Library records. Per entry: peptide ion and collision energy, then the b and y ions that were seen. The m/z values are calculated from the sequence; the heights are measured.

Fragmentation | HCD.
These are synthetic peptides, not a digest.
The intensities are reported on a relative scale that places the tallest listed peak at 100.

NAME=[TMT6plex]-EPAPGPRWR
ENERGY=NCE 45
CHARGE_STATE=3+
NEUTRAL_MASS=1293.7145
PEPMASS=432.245
|mass|RA %|label|
|---|---|---|
|175.119|24|y1|
|307.680|2|y4 2+|
|336.190|2|y5 2+|
|359.213|100|b1|
|361.198|10|y2|
|384.717|15|y6 2+|
|420.235|4|y7 2+|
|456.266|29|b2|
|468.762|7|y8 2+|
|527.303|21|b3|
|614.352|2|y4|
|671.374|2|y5|
|681.377|2|b5|
|768.426|6|y6|
|839.464|2|y7|
|936.516|2|y8|
$$$$

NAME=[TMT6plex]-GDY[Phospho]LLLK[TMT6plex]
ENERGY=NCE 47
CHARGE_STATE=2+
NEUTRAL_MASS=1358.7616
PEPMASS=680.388
|mass|RA %|label|
|---|---|---|
|287.192|20|b1|
|376.276|71|y1|
|402.219|100|b2|
|489.360|36|y2|
|537.296|5|y6 2+|
|602.444|18|y3|
|645.248|41|b3|
|715.528|6|y4|
|758.332|38|b4|
|871.416|21|b5|
|984.500|4|b6|
$$$$

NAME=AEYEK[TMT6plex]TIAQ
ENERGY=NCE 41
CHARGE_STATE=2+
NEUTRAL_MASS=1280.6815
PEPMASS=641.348
|mass|RA %|label|
|---|---|---|
|147.076|80|y1|
|201.087|100|b2|
|218.114|62|y2|
|364.150|8|b3|
|789.503|16|y5|
|850.451|59|b5|
|918.546|14|y6|
|951.498|42|b6|
$$$$

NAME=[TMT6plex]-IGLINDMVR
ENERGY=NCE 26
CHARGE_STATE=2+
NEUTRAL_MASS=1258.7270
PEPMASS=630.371
|mass|RA %|label|
|---|---|---|
|175.119|52|y1|
|274.187|2|y2|
|343.254|49|b1|
|400.276|8|b2|
|405.228|100|y3|
|513.360|16|b3|
|520.255|3|y4|
|626.444|12|b4|
|634.298|6|y5|
|740.487|5|b5|
|747.382|10|y6|
|855.514|95|b6|
|860.466|5|y7|
|917.487|45|y8|
|986.554|19|b7|
|1085.623|23|b8|
$$$$

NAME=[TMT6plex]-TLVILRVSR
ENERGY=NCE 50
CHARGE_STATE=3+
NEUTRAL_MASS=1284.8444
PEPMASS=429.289
|mass|RA %|label|
|---|---|---|
|175.119|41|y1|
|262.151|12|y2|
|331.218|100|b1|
|361.219|16|y3|
|421.782|2|y7 2+|
|444.302|80|b2|
|478.324|1|y8 2+|
|543.370|28|b3|
|656.454|4|b4|
$$$$

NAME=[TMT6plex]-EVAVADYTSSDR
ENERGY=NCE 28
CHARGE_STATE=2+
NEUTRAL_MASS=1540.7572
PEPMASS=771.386
|mass|RA %|label|
|---|---|---|
|175.119|62|y1|
|290.146|2|y2|
|359.213|50|b1|
|458.281|34|b2|
|464.210|6|y4|
|529.318|28|b3|
|565.258|3|y5|
|628.387|32|b4|
|699.424|15|b5|
|728.321|98|y6|
|814.451|100|b6|
|843.348|7|y7|
|914.385|20|y8|
|977.514|11|b7|
|1013.453|13|y9|
|1078.562|7|b8|
|1084.491|17|y10|
|1165.594|5|b9|
|1183.559|25|y11|
|1367.653|29|b11|
$$$$

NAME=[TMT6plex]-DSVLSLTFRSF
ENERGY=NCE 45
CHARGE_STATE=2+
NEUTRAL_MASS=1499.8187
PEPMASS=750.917
|mass|RA %|label|
|---|---|---|
|166.086|18|y1|
|253.118|17|y2|
|345.197|100|b1|
|409.219|19|y3|
|432.229|93|b2|
|531.298|99|b3|
|556.288|9|y4|
|644.382|79|b4|
|657.336|14|y5|
|668.377|10|b10 2+|
|731.414|90|b5|
|844.498|24|b6|
|857.452|12|y7|
|970.536|15|y8|
|1156.636|31|y10|
$$$$

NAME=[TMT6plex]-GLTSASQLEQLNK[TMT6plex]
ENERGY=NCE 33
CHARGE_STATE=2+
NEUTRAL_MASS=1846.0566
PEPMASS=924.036
|mass|RA %|label|
|---|---|---|
|287.192|40|b1|
|376.276|100|y1|
|400.276|60|b2|
|490.319|80|y2|
|501.323|60|b3|
|588.355|40|b4|
|603.403|60|y3|
|659.393|60|b5|
|731.461|60|y4|
|746.425|40|b6|
|860.504|40|y5|
|874.483|40|b7|
|973.588|20|y6|
|987.567|40|b8|
|1116.610|40|b9|
|1188.679|20|y8|
|1244.668|20|b10|
$$$$

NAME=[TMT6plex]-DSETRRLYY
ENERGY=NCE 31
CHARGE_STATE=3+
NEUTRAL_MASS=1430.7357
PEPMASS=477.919
|mass|RA %|label|
|---|---|---|
|182.081|18|y1|
|345.145|4|y2|
|345.197|21|b1|
|432.229|14|b2|
|436.243|100|y6 2+|
|487.764|4|b6 2+|
|544.280|39|y8 2+|
|561.272|68|b3|
|614.330|3|y4|
|625.838|4|b8 2+|
$$$$

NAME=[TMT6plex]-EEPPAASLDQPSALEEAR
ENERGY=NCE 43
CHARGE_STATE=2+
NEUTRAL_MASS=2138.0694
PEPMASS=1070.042
|mass|RA %|label|
|---|---|---|
|175.119|29|y1|
|246.156|44|y2|
|359.213|100|b1|
|375.199|16|y3|
|488.255|77|b2|
|504.241|3|y4|
|585.308|22|b3|
|617.325|6|y5|
|688.362|6|y6|
|753.398|16|b5|
|775.394|6|y7|
|824.435|9|b6|
|872.447|39|y8|
|911.467|7|b7|
|1000.506|38|y9|
|1024.551|3|b8|
|1115.533|6|y10|
|1139.578|6|b9|
|1315.649|6|y12|
|1457.723|4|y14|
|1651.829|5|y16|
$$$$

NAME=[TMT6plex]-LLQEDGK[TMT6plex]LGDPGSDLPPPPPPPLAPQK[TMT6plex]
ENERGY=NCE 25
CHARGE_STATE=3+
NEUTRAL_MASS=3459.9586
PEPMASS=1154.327
|mass|RA %|label|
|---|---|---|
|538.837|6|y8 2+|
|587.363|10|y9 2+|
|601.387|3|y3|
|635.890|42|y10 2+|
|684.416|19|y11 2+|
|732.942|100|y12 2+|
|764.443|35|b10 2+|
|828.466|3|b5|
|942.509|19|b14 2+|
|967.551|6|y17 2+|
|999.051|45|b15 2+|
|1047.578|32|b16 2+|
|1076.667|6|y8|
|1096.104|13|b17 2+|
|1144.631|6|b18 2+|
|1173.719|13|y9|
|1270.772|13|y10|
|1317.257|3|y22 2+|
|1367.825|13|y11|
|1464.878|10|y12|
|1527.878|6|b10|
|1997.096|10|b15|
$$$$

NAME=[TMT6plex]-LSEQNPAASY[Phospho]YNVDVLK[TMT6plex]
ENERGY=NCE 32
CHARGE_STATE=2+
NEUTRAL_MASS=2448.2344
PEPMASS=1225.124
|mass|RA %|label|
|---|---|---|
|343.254|37|b1|
|376.276|82|y1|
|430.286|16|b2|
|489.360|48|y2|
|559.329|35|b3|
|588.428|70|y3|
|687.387|40|b4|
|703.455|32|y4|
|801.430|100|b5|
|824.913|2|y12 2+|
|898.483|6|b6|
|916.567|11|y6|
|969.520|24|b7|
|1040.557|29|b8|
|1079.630|13|y7|
|1127.589|11|b9|
|1322.660|6|y8|
|1409.692|19|y9|
|1480.729|11|y10|
|1551.766|7|y11|
|1647.725|4|b12|
|1648.818|25|y12|
|1746.794|5|b13|
|1762.861|4|y13|
|1861.821|7|b14|
$$$$

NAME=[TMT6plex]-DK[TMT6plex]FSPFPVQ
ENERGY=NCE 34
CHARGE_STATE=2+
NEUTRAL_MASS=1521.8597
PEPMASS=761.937
|mass|RA %|label|
|---|---|---|
|147.076|31|y1|
|246.145|10|y2|
|343.198|38|y3|
|345.197|9|b1|
|468.781|33|b4 2+|
|490.266|2|y4|
|517.308|7|b5 2+|
|587.319|3|y5|
|590.842|100|b6 2+|
|639.368|15|b7 2+|
|688.903|26|b8 2+|
|702.455|4|b2|
|849.523|5|b3|
|936.555|8|b4|
|1033.608|2|b5|
|1180.677|15|b6|
|1376.798|1|b8|
$$$$

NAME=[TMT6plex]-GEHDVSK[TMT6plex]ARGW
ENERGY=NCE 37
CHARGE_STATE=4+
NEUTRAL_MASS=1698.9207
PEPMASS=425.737
|mass|RA %|label|
|---|---|---|
|205.097|4|y1|
|262.119|5|y2|
|277.150|26|b3 2+|
|287.192|15|b1|
|334.664|36|b4 2+|
|384.198|3|b5 2+|
|404.564|2|b7 3+|
|416.234|100|b2|
|418.220|2|y3|
|427.714|1|b6 2+|
|428.905|3|y9 3+|
|467.277|32|y6 2+|
|489.257|5|y4|
|516.811|46|y7 2+|
|553.293|6|b3|
|574.325|49|y8 2+|
|642.854|2|y9 2+|
|668.320|8|b4|
|933.547|1|y6|
$$$$